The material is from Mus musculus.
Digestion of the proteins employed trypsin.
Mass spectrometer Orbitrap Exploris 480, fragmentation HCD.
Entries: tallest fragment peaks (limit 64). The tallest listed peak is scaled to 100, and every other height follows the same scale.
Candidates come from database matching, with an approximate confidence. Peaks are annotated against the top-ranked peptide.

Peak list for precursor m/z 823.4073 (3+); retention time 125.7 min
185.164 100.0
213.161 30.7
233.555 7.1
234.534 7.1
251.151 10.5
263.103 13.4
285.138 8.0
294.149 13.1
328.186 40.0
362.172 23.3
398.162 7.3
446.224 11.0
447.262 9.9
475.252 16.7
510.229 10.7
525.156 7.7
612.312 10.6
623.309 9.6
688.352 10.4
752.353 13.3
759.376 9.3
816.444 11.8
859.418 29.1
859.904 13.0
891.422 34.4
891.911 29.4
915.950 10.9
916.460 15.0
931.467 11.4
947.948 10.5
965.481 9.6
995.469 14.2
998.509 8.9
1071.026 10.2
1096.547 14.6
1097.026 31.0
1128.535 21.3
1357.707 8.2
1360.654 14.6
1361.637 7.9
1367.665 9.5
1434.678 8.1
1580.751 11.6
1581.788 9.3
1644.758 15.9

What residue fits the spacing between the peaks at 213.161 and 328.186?
Taking the difference yields 115.025, in agreement with aspartate (D), residue mass 115.027.

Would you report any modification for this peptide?
Yes. To be listed: oxidation on M19.

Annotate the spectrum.
294.149 y2 +M(ox)K, 510.229 y4 +SE, 623.309 y5 +I, 752.353 y6 +E, 995.469 y8 +DK, 1644.758 y13, 891.422 y14^2 +H, 947.948 y15^2 +I, 1071.026 y17^2 +FV, 1128.535 y18^2 +D, 213.161 b2 +LV, 328.186 b3 +D, 475.252 b4 +F, 1360.654 b11, 446.224 y4-64, 688.352 y6-64, 816.444 y7-64, 1580.751 y13-64, 915.950 y15-64^2, 185.164 a2, 447.262 a4, 251.151 IH internal, 263.103 DF internal, 285.138 HF internal, 362.172 VDF internal, 916.460 y15-64^2 13C

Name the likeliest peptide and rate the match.
LVDFVIHFMEEIDKEISEM(ox)K
Estimated confidence: 99%

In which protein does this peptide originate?
Actin-related protein 2/3 complex subunit 4 (Arpc4, P59999), residues 131 to 150.

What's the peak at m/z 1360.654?
m/z 1360.654 = b11; the first 11 residues (LVDFVIHFMEE), charge 1+.

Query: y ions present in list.
y2, y4, y5, y6, y8, y13, y14, y15, y17 and y18.

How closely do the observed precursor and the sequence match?
Expected m/z 823.4078; deviation -0.6 ppm.